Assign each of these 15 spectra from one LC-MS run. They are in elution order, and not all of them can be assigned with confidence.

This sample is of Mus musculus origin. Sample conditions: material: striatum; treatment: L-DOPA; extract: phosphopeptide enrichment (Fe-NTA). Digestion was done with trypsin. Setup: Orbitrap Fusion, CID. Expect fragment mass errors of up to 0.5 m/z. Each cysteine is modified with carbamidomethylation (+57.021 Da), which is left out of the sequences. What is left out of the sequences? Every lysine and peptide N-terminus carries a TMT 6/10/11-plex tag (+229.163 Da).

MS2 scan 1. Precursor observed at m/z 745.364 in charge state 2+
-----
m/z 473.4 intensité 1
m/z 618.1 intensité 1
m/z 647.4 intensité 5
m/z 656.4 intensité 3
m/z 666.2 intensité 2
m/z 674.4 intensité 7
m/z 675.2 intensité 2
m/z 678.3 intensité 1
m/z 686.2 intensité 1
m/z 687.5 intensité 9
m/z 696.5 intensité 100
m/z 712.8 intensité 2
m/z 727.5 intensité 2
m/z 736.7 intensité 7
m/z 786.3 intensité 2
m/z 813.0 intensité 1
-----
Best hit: TTSRES(ph)SLSGR, 0.20; TTSRESSLS(ph)GR, 0.15; TTSRESS(ph)LSGR, 0.15; none of these, 0.50
Same sequence; the site is what is uncertain.
Fragment ions (best match):
| m/z | ion |
|---|---|
| 647.4 | a4 |
| 696.5 | precursor-H3PO4(2+) |

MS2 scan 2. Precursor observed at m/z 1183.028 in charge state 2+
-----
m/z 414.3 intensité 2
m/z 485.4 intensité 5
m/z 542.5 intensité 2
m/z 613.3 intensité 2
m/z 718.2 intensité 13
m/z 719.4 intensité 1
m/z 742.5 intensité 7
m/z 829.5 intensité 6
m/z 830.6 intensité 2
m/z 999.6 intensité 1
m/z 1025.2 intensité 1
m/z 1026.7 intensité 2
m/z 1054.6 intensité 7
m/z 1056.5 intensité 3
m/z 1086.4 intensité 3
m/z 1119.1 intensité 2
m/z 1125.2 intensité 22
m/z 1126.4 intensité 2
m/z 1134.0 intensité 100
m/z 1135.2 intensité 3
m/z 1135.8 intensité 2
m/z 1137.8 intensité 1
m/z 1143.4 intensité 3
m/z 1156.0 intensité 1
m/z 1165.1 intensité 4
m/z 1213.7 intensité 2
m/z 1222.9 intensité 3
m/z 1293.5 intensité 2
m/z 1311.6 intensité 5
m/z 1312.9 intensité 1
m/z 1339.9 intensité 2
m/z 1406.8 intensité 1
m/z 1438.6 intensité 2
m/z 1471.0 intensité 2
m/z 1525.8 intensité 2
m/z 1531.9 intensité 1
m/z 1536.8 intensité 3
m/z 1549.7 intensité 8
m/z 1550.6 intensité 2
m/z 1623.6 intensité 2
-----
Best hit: LAAGAESPQPASGNS(ph)PSEDDR, 0.95
Formula: C90[13C]4H151N27[15N]O41P
Protein's organism: Mus musculus
Fragment ions:
| m/z | ion |
|---|---|
| 414.3 | b2 |
| 485.4 | b3 |
| 718.2 | y6 |
| 719.4 | y6 iso1 |
| 742.5 | b6 |
| 829.5 | b7 |
| 830.6 | b7 iso1 |
| 1026.7 | a9 |
| 1054.6 | b9 |
| 1056.5 | y9 |
| 1134.0 | precursor-H3PO4(2+) |
| 1143.4 | y10 |
| 1213.7 | y12-H3PO4 |
| 1222.9 | b11 |
| 1293.5 | y12-H2O |
| 1311.6 | y12 |
| 1438.6 | y14-H3PO4 |
| 1525.8 | y15-H3PO4 |
| 1536.8 | y14 |
| 1549.7 | b15-H3PO4 |
| 1550.6 | b15-H3PO4 iso1 |
| 1623.6 | y15 |

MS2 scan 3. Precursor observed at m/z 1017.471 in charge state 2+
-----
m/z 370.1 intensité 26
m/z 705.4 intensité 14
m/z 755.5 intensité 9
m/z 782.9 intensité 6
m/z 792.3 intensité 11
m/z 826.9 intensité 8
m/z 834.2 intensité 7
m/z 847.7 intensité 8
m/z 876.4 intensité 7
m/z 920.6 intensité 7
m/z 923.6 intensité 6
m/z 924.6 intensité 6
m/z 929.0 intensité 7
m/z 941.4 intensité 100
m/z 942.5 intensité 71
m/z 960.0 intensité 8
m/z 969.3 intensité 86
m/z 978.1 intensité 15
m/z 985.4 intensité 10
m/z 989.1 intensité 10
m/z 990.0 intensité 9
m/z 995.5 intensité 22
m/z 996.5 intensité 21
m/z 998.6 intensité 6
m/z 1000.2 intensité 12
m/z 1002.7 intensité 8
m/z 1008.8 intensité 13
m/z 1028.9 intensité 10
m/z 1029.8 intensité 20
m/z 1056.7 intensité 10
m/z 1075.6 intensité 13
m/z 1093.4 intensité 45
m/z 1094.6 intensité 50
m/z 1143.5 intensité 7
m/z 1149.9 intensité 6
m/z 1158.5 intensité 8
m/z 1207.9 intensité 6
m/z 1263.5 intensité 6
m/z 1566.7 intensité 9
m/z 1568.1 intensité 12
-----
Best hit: AS(ph)PSASPADPGLPEGSER, 0.60; none of these, 0.40
Fragment ions:
| m/z | ion |
|---|---|
| 370.1 | b2-H3PO4 |
| 705.4 | b5-H2O |
| 792.3 | b6-H2O |
| 941.4 | y9 |
| 942.5 | y9 iso1 |
| 995.5 | b9-H3PO4 |
| 1008.8 | precursor-H2O(2+) |
| 1075.6 | b9-H2O |
| 1093.4 | b9 |
| 1566.7 | y16 |

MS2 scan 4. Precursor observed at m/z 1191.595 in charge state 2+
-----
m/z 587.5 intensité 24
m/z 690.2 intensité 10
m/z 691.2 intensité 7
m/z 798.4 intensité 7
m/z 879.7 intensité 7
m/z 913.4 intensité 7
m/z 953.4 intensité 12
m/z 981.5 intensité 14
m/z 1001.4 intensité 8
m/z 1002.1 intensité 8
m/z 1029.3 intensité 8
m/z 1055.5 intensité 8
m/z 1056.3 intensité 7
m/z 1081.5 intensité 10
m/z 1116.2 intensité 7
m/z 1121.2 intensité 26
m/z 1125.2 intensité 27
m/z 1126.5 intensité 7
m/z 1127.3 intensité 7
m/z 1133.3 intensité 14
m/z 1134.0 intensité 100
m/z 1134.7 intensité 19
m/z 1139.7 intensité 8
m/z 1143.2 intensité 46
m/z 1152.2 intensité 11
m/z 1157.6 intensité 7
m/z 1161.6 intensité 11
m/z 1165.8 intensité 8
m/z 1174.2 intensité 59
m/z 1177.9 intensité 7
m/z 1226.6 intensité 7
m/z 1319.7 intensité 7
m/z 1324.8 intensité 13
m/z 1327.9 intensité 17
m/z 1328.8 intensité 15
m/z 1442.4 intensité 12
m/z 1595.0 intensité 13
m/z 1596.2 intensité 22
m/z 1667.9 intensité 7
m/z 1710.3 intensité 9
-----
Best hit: KPASVSPTTPTS(ph)PTEGEAS, 0.75; KPASVSPTTPT(ph)SPTEGEAS, 0.10; none of these, 0.15
Same sequence; the site is what is uncertain.
Protein's organism: Mus musculus
Fragment ions (best match):
| m/z | ion |
|---|---|
| 587.5 | b1 |
| 690.2 | y7 |
| 1055.5 | y10 |
| 1056.3 | y10 iso1 |
| 1327.9 | b9 |
| 1328.8 | b9 iso1 |
| 1595.0 | b12-H3PO4 |

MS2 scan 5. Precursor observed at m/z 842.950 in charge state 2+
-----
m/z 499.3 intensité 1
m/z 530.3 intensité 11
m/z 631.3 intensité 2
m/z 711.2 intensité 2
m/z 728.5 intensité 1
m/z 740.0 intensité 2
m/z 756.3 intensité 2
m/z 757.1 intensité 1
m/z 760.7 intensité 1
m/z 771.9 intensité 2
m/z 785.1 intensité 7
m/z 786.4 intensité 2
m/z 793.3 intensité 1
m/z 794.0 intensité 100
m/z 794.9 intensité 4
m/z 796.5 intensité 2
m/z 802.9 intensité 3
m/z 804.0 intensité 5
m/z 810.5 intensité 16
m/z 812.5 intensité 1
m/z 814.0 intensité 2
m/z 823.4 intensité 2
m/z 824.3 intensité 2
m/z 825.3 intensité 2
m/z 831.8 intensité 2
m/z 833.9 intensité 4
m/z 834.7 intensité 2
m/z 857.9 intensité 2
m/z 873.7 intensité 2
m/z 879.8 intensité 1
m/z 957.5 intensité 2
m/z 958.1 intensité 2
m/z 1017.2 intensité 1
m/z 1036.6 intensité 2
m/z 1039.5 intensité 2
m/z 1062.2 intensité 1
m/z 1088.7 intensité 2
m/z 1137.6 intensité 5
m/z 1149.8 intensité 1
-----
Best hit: TVS(ph)QESLTPGK, 0.70; T(ph)VSQESLTPGK, 0.15
Same sequence; the site is what is uncertain.
Protein's organism: Mus musculus
Fragment ions (best match):
| m/z | ion |
|---|---|
| 499.3 | b3-H3PO4 |
| 530.3 | y3 |
| 631.3 | y4 |
| 756.3 | b5-H3PO4 |
| 757.1 | b5-H3PO4 iso1 |
| 794.0 | precursor-H3PO4(2+) |
| 833.9 | precursor-H2O(2+) |
| 1137.6 | b8-H2O |

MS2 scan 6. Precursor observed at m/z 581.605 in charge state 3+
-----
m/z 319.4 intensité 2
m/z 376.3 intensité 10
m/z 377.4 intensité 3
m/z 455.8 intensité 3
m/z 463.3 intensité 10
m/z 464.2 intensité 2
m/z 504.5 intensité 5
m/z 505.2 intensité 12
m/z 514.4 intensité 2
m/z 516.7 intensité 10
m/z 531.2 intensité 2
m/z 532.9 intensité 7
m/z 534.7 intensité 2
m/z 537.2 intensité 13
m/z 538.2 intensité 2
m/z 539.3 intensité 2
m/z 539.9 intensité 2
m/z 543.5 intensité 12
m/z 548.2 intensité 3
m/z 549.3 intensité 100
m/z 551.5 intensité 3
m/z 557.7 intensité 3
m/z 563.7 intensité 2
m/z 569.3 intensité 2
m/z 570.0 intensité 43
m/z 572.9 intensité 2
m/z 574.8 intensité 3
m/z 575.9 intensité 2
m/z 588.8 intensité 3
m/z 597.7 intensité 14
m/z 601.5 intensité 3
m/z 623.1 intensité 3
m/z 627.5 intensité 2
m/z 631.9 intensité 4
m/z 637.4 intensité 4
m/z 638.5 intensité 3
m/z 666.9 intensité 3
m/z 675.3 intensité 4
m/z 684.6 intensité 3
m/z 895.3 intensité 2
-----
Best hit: TVS(ph)DNS(ph)LSSSK, 0.45; T(ph)VSDNS(ph)LSSSK, 0.25; T(ph)VS(ph)DNSLSSSK, 0.15
Same sequence; the site is what is uncertain.
Protein's organism: Mus musculus
Fragment ions (best match):
| m/z | ion |
|---|---|
| 376.3 | y1 |
| 377.4 | y1 iso1 |
| 463.3 | y2 |
| 464.2 | y2 iso1 |
| 505.2 | b7-H3PO4(2+) |
| 516.7 | y7(2+) |
| 548.2 | b8-H3PO4(2+) |
| 549.3 | precursor-H3PO4(3+) |
| 597.7 | b8(2+) |
| 631.9 | b9-H2O(2+) |
| 637.4 | y4 |
| 675.3 | b10-H2O(2+) |

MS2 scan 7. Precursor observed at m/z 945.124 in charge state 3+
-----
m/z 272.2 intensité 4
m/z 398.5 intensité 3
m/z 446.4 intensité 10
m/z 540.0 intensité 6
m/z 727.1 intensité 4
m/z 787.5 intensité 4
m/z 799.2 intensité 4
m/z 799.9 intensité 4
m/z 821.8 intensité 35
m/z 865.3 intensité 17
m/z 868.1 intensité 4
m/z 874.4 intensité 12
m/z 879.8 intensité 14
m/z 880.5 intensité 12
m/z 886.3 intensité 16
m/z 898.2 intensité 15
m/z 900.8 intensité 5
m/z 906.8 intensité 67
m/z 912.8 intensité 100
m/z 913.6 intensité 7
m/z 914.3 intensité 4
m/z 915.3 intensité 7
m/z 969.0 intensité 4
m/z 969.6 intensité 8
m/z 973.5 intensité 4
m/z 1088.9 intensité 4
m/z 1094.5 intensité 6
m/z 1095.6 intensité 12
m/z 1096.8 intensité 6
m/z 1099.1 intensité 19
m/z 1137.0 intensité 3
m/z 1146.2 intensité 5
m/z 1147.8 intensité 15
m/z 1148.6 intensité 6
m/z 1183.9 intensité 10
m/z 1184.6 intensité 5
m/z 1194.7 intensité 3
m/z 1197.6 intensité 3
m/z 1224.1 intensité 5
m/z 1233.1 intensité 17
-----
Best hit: TDHGAEIVYKS(ph)PVVSGDTS(ph)PR, 0.65; T(ph)DHGAEIVYKSPVVSGDTS(ph)PR, 0.05; TDHGAEIVYKS(ph)PVVSGDT(ph)SPR, 0.05; TDHGAEIVY(ph)KSPVVSGDTS(ph)PR, 0.05; none of these, 0.20
Same sequence; the site is what is uncertain.
Protein's organism: Mus musculus
Fragment ions (best match):
| m/z | ion |
|---|---|
| 272.2 | y2 |
| 446.4 | b2 |
| 540.0 | y4 |
| 799.2 | y7 |
| 821.8 | b11-H3PO4(2+) |
| 880.5 | y8-H2O |
| 898.2 | y8 |
| 912.8 | precursor-H3PO4(3+) |
| 969.0 | b14-H3PO4(2+) |
| 1094.5 | y10 |
| 1147.8 | b17(2+) |
| 1194.7 | y19(2+) |
| 1197.6 | b9-H2O |

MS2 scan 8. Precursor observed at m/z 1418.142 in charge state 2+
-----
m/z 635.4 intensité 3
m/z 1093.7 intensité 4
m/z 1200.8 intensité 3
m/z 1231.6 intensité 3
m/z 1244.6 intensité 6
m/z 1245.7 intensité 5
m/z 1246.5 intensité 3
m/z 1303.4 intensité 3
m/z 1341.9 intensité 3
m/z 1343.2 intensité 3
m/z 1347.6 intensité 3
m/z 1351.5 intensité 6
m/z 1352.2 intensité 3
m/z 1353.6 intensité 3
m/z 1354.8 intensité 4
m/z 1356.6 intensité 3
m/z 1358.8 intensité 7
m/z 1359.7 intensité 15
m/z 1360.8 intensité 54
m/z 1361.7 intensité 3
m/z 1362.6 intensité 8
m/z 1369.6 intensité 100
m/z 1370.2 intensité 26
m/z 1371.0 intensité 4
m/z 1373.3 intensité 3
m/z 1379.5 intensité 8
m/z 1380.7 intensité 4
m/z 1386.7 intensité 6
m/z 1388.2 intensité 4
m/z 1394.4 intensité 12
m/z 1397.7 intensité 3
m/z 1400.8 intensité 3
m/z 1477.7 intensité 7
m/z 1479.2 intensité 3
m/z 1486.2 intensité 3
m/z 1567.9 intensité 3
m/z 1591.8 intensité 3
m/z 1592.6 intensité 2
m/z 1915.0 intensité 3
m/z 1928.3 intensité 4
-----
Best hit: NVTES(ph)SSFSGGDNPHVLYSPEFR, 0.15; NVTESS(ph)SFSGGDNPHVLYSPEFR, 0.15; NVTESSS(ph)FSGGDNPHVLYSPEFR, 0.15; NVTESSSFS(ph)GGDNPHVLYSPEFR, 0.10; none of these, 0.45
Same sequence; the site is what is uncertain.
Fragment ions (best match):
| m/z | ion |
|---|---|
| 635.4 | y5 |
| 1231.6 | b9-NH3 |
| 1244.6 | y10 |
| 1245.7 | y10 iso1 |
| 1358.8 | y11 |
| 1362.6 | b11 |
| 1369.6 | precursor-H3PO4(2+) |
| 1379.5 | b12-H3PO4 |
| 1380.7 | b12-H3PO4 iso1 |
| 1477.7 | b12 |
| 1591.8 | b13 |
| 1592.6 | b13 iso1 |

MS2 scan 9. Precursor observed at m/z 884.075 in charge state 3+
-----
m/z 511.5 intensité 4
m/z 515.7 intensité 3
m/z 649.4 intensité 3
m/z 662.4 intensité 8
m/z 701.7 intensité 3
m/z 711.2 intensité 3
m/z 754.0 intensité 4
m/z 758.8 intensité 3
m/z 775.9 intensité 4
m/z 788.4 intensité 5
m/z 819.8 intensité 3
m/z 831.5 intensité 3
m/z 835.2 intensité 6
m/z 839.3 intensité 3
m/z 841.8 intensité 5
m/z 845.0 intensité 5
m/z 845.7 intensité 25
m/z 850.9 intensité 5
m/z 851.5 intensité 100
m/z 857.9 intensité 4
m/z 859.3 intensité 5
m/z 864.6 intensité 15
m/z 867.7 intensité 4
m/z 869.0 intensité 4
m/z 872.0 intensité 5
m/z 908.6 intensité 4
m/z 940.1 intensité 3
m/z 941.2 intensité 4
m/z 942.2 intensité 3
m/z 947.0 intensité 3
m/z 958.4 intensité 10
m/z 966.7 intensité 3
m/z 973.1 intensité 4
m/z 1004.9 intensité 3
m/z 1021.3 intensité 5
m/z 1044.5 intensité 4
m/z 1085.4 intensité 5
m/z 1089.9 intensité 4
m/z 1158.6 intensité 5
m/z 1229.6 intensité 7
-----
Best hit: LYSS(ph)MSDTNLAEAGLNYHAQR, 0.25; LYSSMS(ph)DTNLAEAGLNYHAQR, 0.25; LYSSMSDT(ph)NLAEAGLNYHAQR, 0.20; LYS(ph)SMSDTNLAEAGLNYHAQR, 0.15
Same sequence; the site is what is uncertain.
Protein's organism: Mus musculus
Fragment ions (best match):
| m/z | ion |
|---|---|
| 662.4 | b4-H3PO4 or b10-H3PO4(2+) |
| 788.4 | y6 |
| 851.5 | precursor-H3PO4(3+) |
| 940.1 | b16-H3PO4(2+) |
| 958.4 | y8 |
| 1158.6 | y10 |
| 1229.6 | y11 |

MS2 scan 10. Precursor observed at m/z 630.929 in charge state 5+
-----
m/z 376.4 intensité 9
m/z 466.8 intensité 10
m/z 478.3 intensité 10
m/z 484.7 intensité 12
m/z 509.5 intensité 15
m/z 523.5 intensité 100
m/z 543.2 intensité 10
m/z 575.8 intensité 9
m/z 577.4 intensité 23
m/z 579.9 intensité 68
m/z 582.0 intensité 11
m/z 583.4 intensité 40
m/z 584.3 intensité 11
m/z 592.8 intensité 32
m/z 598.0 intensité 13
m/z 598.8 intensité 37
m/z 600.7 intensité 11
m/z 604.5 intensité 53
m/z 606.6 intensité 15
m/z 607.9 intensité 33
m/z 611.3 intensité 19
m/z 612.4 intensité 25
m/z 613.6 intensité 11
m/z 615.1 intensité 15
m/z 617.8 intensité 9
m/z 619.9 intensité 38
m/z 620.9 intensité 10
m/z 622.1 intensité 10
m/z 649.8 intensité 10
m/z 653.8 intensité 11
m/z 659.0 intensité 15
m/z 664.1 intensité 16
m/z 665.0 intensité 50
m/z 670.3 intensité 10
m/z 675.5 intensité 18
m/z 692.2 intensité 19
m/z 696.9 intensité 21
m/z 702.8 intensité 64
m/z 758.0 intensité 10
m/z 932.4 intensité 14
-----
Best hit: NMTVEQLLTGSPTS(ph)PTVEPEKPTR, 0.60; NMTVEQLLTGS(ph)PTSPTVEPEKPTR, 0.15; NMTVEQLLTGSPT(ph)SPTVEPEKPTR, 0.05; none of these, 0.20
Same sequence; the site is what is uncertain.
Protein's organism: Mus musculus
Fragment ions (best match):
| m/z | ion |
|---|---|
| 579.9 | b8(2+) or y14-H3PO4(3+) |
| 583.4 | y13(3+) |
| 592.8 | y8(2+) |
| 665.0 | y16(3+) |
| 675.5 | b4 |
| 702.8 | y17(3+) |
| 932.4 | b6 |

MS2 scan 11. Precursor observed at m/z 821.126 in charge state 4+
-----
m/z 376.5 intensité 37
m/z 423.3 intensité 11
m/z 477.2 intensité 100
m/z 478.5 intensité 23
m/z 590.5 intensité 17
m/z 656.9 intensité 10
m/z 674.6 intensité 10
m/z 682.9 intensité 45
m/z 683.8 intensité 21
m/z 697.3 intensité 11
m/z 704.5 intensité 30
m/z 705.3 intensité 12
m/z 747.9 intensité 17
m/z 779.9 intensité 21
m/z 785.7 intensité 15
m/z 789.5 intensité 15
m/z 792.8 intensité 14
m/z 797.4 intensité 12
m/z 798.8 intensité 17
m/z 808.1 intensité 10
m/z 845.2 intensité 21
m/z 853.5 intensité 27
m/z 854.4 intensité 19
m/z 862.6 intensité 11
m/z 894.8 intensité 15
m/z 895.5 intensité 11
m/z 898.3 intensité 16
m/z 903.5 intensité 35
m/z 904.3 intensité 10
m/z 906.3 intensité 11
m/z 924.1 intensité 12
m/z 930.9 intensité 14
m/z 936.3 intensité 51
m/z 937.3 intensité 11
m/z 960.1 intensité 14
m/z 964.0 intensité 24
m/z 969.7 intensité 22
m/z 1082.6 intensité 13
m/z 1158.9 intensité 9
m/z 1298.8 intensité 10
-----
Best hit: DVMSDETNNEETES(ph)PSQEFVNITK, 0.65; DVMSDETNNEETESPS(ph)QEFVNITK, 0.20; none of these, 0.15
Same sequence; the site is what is uncertain.
Protein's organism: Mus musculus
Fragment ions (best match):
| m/z | ion |
|---|---|
| 376.5 | y1 |
| 477.2 | y2 |
| 590.5 | y3 |
| 682.9 | b10(2+) |
| 704.5 | y4 |
| 779.9 | y11(2+) |
| 853.5 | b13-H2O(2+) |
| 862.6 | b13(2+) |
| 906.3 | b6 |

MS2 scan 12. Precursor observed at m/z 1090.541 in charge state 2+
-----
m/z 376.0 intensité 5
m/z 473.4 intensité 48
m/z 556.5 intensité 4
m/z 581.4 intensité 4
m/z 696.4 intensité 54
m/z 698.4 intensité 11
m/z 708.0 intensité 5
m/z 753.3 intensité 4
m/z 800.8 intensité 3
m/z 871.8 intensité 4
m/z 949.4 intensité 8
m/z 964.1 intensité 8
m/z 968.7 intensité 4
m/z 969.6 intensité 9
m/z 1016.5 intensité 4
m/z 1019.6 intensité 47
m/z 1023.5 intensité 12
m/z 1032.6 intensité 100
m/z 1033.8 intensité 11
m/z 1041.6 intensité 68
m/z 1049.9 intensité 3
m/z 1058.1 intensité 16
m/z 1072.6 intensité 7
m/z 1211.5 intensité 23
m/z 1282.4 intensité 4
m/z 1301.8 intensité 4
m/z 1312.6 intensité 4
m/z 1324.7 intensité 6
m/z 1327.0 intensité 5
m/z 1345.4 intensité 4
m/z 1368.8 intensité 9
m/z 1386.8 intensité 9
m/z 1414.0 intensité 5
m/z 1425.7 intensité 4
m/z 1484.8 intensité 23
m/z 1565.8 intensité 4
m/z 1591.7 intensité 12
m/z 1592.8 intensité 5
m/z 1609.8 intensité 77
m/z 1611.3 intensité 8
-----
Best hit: GMYDGPVFDLTTT(ph)PK, 0.90; GMYDGPVFDLTT(ph)TPK, 0.10
Same sequence; the site is what is uncertain.
Formula: C90[13C]8H153N18[15N]2O31PS
Protein's organism: Mus musculus
Fragment ions (best match):
| m/z | ion |
|---|---|
| 473.4 | y2 |
| 556.5 | y3-H3PO4 |
| 581.4 | b3 |
| 696.4 | b4 |
| 753.3 | b5 |
| 949.4 | b7 |
| 969.6 | y6 |
| 1041.6 | precursor-H3PO4(2+) |
| 1211.5 | b9 |
| 1312.6 | y9-H2O |
| 1324.7 | b10 |
| 1386.8 | y11-H3PO4 |
| 1425.7 | b11 |
| 1484.8 | y11 |
| 1609.8 | b13-H3PO4 |

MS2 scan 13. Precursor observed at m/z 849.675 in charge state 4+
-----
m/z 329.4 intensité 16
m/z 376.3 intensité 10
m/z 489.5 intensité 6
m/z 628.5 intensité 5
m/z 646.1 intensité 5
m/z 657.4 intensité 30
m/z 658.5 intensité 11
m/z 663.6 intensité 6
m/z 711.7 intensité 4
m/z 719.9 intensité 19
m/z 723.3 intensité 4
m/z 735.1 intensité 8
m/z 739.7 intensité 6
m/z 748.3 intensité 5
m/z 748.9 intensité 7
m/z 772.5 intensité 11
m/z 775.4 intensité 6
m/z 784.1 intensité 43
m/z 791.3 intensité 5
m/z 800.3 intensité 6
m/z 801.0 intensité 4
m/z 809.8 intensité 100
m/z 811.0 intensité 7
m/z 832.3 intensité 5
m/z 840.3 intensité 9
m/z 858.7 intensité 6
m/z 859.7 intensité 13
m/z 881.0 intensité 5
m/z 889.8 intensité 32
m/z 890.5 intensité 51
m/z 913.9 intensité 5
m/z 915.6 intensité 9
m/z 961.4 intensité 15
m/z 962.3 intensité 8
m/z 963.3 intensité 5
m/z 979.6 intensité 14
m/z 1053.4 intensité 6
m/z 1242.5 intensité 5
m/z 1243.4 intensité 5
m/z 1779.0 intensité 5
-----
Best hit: QVS(ph)VTNDGSQLGALVPSECGDLSDPALK, 0.65; QVSVT(ph)NDGSQLGALVPSECGDLSDPALK, 0.10; QVSVTNDGS(ph)QLGALVPSECGDLSDPALK, 0.10
Same sequence; the site is what is uncertain.
Protein's organism: Mus musculus
Fragment ions (best match):
| m/z | ion |
|---|---|
| 329.4 | y4(2+) |
| 376.3 | y1 |
| 489.5 | y2 |
| 657.4 | y4 |
| 658.5 | y4 iso1 |
| 719.9 | b11(2+) |
| 723.3 | b4 |
| 772.5 | y5 |
| 784.1 | b13(2+) |
| 791.3 | b14-H3PO4(2+) |
| 809.8 | y13(2+) |
| 840.3 | b14(2+) or b6-H3PO4 |
| 859.7 | y6 |
| 881.0 | b15-H2O(2+) |
| 889.8 | b15(2+) or b16-H3PO4(2+) |
| 915.6 | y15(2+) |
| 979.6 | y17(2+) |
| 1053.4 | b7 |
| 1779.0 | b15 |

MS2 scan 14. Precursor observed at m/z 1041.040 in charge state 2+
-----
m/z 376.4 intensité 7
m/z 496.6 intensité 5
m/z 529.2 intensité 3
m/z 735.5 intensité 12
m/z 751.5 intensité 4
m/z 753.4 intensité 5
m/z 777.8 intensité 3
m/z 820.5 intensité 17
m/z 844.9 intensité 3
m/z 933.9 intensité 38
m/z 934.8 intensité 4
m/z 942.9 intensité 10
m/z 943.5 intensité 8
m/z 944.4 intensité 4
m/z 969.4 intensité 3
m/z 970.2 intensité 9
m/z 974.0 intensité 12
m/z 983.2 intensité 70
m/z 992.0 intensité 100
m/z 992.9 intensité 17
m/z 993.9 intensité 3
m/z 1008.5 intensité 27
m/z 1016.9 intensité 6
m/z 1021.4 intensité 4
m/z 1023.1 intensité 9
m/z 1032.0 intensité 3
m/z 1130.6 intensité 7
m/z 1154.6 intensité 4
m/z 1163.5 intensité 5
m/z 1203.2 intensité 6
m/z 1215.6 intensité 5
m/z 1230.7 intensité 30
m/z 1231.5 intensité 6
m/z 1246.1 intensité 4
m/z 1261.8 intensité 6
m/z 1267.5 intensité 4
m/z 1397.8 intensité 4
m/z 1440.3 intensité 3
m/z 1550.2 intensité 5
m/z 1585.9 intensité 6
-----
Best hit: S(ph)VSTS(ph)PSILPAYLK, 0.55; SVS(ph)TS(ph)PSILPAYLK, 0.20; SVST(ph)S(ph)PSILPAYLK, 0.10; none of these, 0.15
Same sequence; the site is what is uncertain.
Protein's organism: Mus musculus
Fragment ions (best match):
| m/z | ion |
|---|---|
| 376.4 | y1 |
| 496.6 | b2 |
| 753.4 | b5-H3PO4 |
| 820.5 | y5 |
| 933.9 | y6 |
| 934.8 | y6 iso1 |
| 992.0 | precursor-H3PO4(2+) |
| 1130.6 | b8-H2O |
| 1163.5 | b9-H3PO4 |
| 1230.7 | y9 |
| 1231.5 | y9 iso1 |
| 1261.8 | b9 |
| 1397.8 | y10 |
| 1585.9 | y12 |

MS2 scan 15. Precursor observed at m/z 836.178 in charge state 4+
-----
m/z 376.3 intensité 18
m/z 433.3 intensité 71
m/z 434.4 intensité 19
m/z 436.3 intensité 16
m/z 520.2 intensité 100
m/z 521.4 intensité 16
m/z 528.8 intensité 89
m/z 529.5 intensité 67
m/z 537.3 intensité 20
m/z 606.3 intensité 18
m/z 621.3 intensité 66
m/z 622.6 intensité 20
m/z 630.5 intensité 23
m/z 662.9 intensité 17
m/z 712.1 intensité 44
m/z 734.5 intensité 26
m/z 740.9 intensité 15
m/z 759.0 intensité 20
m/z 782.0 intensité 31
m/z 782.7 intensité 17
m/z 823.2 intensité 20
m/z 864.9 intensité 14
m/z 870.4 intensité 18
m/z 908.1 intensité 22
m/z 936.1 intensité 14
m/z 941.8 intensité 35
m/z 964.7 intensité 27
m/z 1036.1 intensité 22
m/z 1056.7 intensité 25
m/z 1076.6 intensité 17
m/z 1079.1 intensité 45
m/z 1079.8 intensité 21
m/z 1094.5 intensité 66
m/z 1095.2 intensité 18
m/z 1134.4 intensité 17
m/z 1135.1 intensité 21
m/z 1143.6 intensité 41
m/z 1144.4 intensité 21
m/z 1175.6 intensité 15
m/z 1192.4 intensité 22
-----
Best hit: TEAVS(ph)PTVSQLSAVFENSEPPGALTSGK, 0.65; TEAVSPTVS(ph)QLSAVFENSEPPGALTSGK, 0.20; none of these, 0.15
Same sequence; the site is what is uncertain.
Fragment ions (best match):
| m/z | ion |
|---|---|
| 376.3 | y1 |
| 433.3 | y2 |
| 434.4 | y2 iso1 |
| 520.2 | y3 |
| 521.4 | y3 iso1 |
| 528.8 | y9(2+) |
| 621.3 | y4 |
| 630.5 | b4 |
| 712.1 | b11(2+) |
| 734.5 | y5 |
| 864.9 | b15-H3PO4(2+) |
| 1056.7 | y9 |
| 1076.6 | b8-H2O |
| 1079.1 | b18(2+) |
| 1094.5 | b8 |
| 1143.6 | b19(2+) |
| 1192.4 | b20(2+) |